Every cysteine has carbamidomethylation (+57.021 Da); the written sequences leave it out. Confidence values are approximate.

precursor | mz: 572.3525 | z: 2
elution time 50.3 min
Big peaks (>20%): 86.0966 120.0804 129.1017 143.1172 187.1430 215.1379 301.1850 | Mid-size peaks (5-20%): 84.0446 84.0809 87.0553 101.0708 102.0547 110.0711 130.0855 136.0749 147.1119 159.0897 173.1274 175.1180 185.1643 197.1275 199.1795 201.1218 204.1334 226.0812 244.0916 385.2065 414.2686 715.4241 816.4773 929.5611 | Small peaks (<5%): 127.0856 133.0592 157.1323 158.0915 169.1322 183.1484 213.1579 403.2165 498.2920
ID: TLLTSTILPGK
Conf.: 0.99
Modifications: none | Formula: C52H94N12O16 | Monoisotopic mass: 1142.6911 Da | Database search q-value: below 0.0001 | Protein match: DNA topoisomerase 2 (PHATRDRAFT_21316, B7G298) | Position in protein: 482-492 | Organism: Phaeodactylum tricornutum | Neutral mass: 1142.690 Da | Stretches of unproven order: T1-L2, S5-I7
Peak labels: 84.0809 is imm. K-NH3 | 86.0966 is imm. L/I | 129.1017 is y(1)-H2O | 130.0855 is y(1)-NH3 | 147.1119 is y(1) | 187.1430 is a(2) | 197.1275 is b(2)-H2O | 204.1334 is y(2) | 215.1379 is b(2) | 301.1850 is y(3) | 403.2165 is int LTST | 414.2686 is y(4) | 498.2920 is b(5)-H2O | 715.4241 is y(7) | 816.4773 is y(8) | 929.5611 is y(9)

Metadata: In terms of species, the sample is from Phaeodactylum tricornutum. The digesting enzyme was trypsin. The peptides were measured on Q Exactive Plus.